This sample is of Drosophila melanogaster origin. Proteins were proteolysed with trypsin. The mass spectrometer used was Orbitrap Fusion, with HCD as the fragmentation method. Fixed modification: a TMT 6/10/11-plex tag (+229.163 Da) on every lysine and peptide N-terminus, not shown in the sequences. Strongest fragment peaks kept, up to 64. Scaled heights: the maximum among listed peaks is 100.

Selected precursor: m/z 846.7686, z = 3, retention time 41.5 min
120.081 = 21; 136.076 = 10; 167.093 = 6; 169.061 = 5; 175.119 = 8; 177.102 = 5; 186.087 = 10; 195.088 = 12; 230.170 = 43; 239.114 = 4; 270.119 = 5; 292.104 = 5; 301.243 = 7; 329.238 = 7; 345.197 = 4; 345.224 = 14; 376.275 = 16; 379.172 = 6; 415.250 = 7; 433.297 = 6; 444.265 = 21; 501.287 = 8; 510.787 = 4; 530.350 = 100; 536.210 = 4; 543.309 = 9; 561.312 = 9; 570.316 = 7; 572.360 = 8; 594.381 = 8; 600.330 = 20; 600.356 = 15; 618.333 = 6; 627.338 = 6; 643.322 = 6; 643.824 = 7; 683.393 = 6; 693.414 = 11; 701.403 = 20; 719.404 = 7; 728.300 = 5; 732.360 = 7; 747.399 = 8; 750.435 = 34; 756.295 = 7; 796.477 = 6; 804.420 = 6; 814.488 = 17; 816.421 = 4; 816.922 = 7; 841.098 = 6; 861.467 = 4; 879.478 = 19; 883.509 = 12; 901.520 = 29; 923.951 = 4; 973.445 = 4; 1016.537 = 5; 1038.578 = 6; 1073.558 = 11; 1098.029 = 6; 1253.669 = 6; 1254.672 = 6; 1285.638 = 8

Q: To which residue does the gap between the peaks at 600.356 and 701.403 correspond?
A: gap=101.047; residue=threonine (T); residue mass=101.048

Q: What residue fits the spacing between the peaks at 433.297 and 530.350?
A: Measured gap 97.053 versus residue mass 97.053: a match to proline (P).

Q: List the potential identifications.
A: VDGVTLSHTNPDGHEGYPGK
Chance of being right: 99%

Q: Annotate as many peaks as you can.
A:
- imm. Y, 136.076
- internal-GH-28, 167.093
- internal-GH, 195.088
- whole tag, 230.170
- internal-HT, 239.114
- a1, 301.243
- b1, 329.238
- y1, 376.275
- y2, 433.297
- b2, 444.265
- b3, 501.287
- b8-18^2, 510.787
- y3, 530.350
- internal-PDGHE, 536.210
- b9-18^2, 561.312
- b9^2, 570.316
- a4, 572.360
- b4, 600.356
- b10-18^2, 618.333
- b10^2, 627.338
- y10^2, 643.322
- y10^2 isotope, 643.824
- b5-18, 683.393
- y4, 693.414
- b5, 701.403
- y5, 750.435
- b6-18, 796.477
- b6, 814.488
- precursor-17^3, 841.098
- y6-18, 861.467
- y6, 879.478
- b7-18, 883.509
- b7, 901.520
- y7, 1016.537
- b8, 1038.578
- y8, 1073.558
- b10, 1253.669
- b10 isotope, 1254.672
- y10, 1285.638

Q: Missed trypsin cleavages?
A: It has none.